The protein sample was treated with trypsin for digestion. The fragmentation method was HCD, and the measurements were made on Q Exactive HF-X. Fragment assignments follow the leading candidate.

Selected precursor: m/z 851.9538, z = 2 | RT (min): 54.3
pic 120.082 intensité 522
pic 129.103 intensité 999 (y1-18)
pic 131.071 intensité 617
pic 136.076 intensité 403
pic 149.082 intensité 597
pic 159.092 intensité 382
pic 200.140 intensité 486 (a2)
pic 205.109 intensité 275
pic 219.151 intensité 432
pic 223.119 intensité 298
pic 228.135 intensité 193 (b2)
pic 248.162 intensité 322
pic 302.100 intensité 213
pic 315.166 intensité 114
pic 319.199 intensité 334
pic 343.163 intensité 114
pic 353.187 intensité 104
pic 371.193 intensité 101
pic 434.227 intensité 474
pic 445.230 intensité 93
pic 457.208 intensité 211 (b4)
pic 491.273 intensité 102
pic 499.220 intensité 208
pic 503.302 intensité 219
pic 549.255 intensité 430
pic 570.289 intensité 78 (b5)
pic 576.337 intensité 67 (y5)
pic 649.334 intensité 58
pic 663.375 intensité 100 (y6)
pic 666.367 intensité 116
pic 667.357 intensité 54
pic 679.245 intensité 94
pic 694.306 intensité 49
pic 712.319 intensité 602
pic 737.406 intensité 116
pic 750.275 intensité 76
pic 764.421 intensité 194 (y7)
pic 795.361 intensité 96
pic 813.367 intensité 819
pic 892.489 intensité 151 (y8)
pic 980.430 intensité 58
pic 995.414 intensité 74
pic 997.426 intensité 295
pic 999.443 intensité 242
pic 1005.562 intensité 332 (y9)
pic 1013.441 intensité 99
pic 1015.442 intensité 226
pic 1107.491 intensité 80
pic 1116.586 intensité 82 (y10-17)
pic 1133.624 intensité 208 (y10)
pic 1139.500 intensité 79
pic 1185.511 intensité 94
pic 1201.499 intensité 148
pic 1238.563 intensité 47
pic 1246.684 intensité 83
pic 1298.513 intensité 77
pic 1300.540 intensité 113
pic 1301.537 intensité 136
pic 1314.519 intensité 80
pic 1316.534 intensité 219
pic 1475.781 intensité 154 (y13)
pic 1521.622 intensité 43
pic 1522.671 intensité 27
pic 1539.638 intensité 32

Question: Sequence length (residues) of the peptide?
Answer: It has 15 residues.

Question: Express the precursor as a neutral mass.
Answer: 1701.893 Da, from (m/z − 1.00728) × 2.

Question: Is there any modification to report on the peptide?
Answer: None to report.

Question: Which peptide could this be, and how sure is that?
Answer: NINDLQLQTSTQSLK
Estimated confidence: high, 99%

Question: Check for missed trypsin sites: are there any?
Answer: No missed cleavages.